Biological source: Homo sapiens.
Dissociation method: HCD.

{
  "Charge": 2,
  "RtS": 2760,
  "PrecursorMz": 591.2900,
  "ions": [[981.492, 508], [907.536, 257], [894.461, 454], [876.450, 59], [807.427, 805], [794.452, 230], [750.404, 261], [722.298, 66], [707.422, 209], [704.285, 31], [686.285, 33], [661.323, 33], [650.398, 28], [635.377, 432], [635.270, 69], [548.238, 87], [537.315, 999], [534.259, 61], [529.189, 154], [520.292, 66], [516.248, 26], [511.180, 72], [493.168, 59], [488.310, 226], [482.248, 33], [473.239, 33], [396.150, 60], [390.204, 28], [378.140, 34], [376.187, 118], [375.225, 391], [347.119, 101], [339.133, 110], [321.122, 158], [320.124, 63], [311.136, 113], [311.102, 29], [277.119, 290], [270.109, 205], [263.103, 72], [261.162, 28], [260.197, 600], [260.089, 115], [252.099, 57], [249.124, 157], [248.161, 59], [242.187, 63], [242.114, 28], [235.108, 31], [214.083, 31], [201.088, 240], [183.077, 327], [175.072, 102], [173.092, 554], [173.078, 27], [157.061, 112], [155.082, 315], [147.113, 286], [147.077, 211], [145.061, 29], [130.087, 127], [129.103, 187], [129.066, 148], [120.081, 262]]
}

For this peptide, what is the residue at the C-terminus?
Lysine, i.e. K.

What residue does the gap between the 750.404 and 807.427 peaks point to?
The gap comes to 57.023. The residue that fits is glycine (G), residue mass 57.021.

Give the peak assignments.
120.081	Imm-F
129.103	y1-H2O
130.087	y1-NH3
145.061	internal SG
147.077	internal SS-CO
147.113	y1
157.061	internal SS-H2O
173.092	a2
175.072	internal SS
183.077	b2-H2O
201.088	b2
235.108	internal DF-CO
242.187	y2-H2O
260.089	internal SGD
260.197	y2
261.162	internal FL
263.103	internal DF
270.109	b3-H2O
320.124	internal GDF
347.119	internal SSGD
375.225	y3
376.187	internal DFL
482.248	y9-H2O++
488.310	y4
529.189	b6-H2O
635.377	y5
750.404	y6
807.427	y7
876.450	y8-H2O
894.461	y8
981.492	y9

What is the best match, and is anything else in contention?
{"EASSGDFLDLK": "very strong, 99%"}

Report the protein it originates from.
Jupiter microtubule associated homolog 1 (JPT1, Q9UK76), residues 89 to 99.

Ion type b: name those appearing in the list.
b2.

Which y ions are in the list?
y1, y2, y3, y4, y5, y6, y7, y8 and y9.

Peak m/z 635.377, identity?
What appears at m/z 635.377 is y5, namely the last 5 residues (FLDLK), charge 1+.